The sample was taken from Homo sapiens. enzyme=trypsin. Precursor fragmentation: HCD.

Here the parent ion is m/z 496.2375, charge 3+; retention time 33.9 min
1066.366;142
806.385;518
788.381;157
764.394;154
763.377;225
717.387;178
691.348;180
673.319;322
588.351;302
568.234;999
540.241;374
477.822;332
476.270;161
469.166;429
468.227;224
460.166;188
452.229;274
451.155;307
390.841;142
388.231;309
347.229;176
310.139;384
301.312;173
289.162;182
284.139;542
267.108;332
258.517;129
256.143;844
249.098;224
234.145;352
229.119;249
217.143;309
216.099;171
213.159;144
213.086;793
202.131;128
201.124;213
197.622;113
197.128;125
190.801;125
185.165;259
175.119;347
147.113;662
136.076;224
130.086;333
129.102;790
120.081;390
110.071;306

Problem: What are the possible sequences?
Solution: EHSDVIDSQELSK
Probability correct: 0.99
Other possibilities: -

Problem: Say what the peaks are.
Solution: 147.113 is y1; 234.145 is y2; 347.229 is y3; 476.270 is y4; 806.385 is y7; 267.108 is b2; 469.166 is b4; 568.234 is b5; 129.102 is y1-H2O; 130.086 is y1-NH3; 788.381 is y7-H2O; 249.098 is b2-H2O; 451.155 is b4-H2O; 540.241 is a5; 460.166 is internal DSQE; 110.071 is imm H

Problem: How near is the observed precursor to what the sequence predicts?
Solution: We calculate m/z 496.2388, so the error is -2.7 ppm.

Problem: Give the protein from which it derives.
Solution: Osteopontin (SPP1, P10451), residues 256 to 268.

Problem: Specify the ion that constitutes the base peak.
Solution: You are looking at b5 at m/z 568.234, which corresponds to the first 5 residues (EHSDV), charge 1+.

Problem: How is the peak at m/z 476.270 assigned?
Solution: The peak at m/z 476.270 comes from y4, that is, the last 4 residues (ELSK), charge 1+.